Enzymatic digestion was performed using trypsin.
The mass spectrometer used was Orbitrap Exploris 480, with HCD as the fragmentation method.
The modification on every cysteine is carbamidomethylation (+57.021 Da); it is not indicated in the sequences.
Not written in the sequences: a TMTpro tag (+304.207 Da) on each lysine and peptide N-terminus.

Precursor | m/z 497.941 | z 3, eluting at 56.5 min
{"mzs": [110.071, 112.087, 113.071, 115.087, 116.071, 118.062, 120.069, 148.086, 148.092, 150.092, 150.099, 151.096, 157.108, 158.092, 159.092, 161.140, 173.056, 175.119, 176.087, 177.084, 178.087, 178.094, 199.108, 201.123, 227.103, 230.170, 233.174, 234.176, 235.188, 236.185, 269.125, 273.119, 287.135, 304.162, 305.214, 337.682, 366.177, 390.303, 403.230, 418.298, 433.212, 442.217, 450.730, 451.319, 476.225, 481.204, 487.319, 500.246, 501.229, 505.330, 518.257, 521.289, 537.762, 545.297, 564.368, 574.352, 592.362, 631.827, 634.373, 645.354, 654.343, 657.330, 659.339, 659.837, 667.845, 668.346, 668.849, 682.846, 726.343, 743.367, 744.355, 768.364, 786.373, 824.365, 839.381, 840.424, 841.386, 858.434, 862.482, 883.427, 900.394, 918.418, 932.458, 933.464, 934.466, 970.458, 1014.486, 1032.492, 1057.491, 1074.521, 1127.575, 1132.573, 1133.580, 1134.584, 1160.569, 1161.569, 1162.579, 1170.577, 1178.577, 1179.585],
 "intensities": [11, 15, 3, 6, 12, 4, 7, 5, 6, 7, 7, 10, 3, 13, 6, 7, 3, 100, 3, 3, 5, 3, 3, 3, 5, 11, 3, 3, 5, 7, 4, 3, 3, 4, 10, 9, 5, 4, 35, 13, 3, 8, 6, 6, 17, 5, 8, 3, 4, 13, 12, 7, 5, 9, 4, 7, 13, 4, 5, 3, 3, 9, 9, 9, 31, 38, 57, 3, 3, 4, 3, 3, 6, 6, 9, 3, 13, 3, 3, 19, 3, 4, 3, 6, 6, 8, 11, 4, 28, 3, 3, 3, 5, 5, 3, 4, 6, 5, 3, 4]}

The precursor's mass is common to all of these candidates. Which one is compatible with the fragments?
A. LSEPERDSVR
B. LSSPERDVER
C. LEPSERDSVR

Option B. A count of matched b and y ions gives 8 for A, 12 for B and 5 for C.

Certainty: confident, 99%
Assignments:
ion	m/z
y1	175.119
y2	304.162
y3	403.230
y4	518.257
y5(2+)	337.682
y7(2+)	450.730
y9	1074.521
y9(2+)	537.762
b1	418.298
b2	505.330
b3	592.362
b7(2+)	545.297
y1-18	157.108
y1-17	158.092
y2-17	287.135
y4-18	500.246
y4-17	501.229
y5-17	657.330
y6-17	786.373
y7-17	883.427
y7-17(2+)	442.217
y8-17	970.458
y9-17	1057.491
b2-18	487.319
b3-18	574.352
a1	390.303
a3	564.368
internal PE-28	199.108
internal PE	227.103
internal PERDVE	726.343
immonium R-17	112.087
whole tag	305.214